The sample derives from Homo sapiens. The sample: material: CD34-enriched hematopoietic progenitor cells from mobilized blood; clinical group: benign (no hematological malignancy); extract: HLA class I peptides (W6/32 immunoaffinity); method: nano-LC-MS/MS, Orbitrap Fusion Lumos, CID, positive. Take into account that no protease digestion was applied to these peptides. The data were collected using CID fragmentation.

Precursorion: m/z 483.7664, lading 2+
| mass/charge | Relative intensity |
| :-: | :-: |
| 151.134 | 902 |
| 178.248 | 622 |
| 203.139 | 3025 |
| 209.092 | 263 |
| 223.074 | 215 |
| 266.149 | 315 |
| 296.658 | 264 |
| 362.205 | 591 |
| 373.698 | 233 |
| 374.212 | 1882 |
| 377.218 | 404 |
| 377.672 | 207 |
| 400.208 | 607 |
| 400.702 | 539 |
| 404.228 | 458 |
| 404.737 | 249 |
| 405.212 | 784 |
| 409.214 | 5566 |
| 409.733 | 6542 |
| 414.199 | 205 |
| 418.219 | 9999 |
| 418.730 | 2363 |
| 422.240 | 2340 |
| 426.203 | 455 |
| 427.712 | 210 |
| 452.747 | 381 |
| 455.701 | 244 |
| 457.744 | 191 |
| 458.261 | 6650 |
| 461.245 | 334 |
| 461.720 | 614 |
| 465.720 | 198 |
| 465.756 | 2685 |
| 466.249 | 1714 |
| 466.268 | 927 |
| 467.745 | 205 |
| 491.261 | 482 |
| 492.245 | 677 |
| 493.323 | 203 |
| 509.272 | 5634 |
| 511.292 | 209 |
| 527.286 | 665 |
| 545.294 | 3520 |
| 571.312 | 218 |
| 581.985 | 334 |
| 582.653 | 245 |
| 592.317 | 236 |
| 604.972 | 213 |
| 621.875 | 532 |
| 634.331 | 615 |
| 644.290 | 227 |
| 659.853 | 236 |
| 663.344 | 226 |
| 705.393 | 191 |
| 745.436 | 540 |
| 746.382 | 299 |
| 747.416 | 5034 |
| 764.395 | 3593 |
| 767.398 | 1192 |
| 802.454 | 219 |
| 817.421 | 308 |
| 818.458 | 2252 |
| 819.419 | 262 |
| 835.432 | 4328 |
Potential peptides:
- QPPVSPGTAL (99%)
Modifications: none
Monoisotopic mass: 965.5182 Da
Error: +0.1 ppm
Share of listed intensity explained: 39%
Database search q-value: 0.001
Protein's organism: Homo sapiens
Precursor neutral mass: 965.518 Da
Residues the ladder does not order: Q1-V4, P6-G7
Explained peaks:
458.26 → y5
509.27 → b5
835.43 → b9
764.40 → b8
545.29 → y6
203.14 → y2
422.24 → b4
405.21 → b4-NH3
492.25 → b5-NH3
527.29 → y6-H2O
491.26 → b5-H2O
404.23 → b4-H2O
817.42 → b9-H2O
746.38 → b8-H2O
209.09 → b2-NH3
663.34 → b7